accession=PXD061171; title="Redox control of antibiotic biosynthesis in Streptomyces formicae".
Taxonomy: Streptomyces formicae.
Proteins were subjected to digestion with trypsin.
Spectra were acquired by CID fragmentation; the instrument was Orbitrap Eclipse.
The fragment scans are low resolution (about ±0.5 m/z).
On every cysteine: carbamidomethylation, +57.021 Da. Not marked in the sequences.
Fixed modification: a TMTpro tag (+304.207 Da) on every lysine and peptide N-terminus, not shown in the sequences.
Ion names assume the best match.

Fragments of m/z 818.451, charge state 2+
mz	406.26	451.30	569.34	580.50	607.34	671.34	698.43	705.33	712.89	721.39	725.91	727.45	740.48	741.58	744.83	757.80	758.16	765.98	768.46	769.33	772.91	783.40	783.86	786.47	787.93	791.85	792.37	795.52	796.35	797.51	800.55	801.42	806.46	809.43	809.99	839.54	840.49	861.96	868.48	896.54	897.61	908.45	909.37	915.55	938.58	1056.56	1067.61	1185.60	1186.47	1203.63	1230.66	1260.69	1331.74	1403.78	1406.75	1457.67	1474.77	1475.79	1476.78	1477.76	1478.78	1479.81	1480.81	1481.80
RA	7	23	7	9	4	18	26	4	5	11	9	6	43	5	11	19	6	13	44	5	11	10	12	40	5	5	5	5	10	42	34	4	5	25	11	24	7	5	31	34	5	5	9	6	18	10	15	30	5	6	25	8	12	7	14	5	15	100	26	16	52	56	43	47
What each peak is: y1 451.30, y3 671.34, y4 768.46, y5 915.55, y8 1203.63, y9 1260.69, b4 607.34, b5 721.39, b6 868.48, b9 1185.60, prec-H2O++ 809.43, y4 iso1 769.33, b9 iso1 1186.47
Interpretation: AGSSNFPGYK (highly likely)
Modifications: only the fixed ones; Elemental formula: C62[13C]14H116N14[15N]4O21; Share of listed intensity explained: 19%; Cleavages seen: 7 of 9; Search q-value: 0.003; Peptide ends: one end was not made by the enzyme; Stretches of unproven order: G8-Y9